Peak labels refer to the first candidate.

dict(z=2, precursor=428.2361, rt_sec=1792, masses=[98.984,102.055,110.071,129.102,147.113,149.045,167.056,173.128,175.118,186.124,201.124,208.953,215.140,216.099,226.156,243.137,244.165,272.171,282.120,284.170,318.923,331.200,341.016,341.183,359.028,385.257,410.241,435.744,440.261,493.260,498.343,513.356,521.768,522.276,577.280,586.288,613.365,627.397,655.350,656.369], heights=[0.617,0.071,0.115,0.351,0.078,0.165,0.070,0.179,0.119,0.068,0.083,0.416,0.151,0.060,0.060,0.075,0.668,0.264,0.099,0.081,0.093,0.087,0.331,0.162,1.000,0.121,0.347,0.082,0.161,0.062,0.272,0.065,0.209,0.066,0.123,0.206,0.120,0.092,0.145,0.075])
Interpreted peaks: [(175.118, "y1"), (272.171, "y2"), (440.261, "y4"), (655.350, "y6"), (201.124, "b2"), (173.128, "a2")]
Possible sequences:
  SLTNPAPR (tentative)
Measured neutral mass: 854.458 Da

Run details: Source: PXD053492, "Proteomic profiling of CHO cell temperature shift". The sample originates from Cricetulus griseus. Conditions of this sample: strain: CHO-K1 (monoclonal antibody producing); material: cells; medium: SFM-II; treatment: 37 °C (no shift). enzyme=trypsin. Run on Orbitrap Eclipse, fragmented with HCD.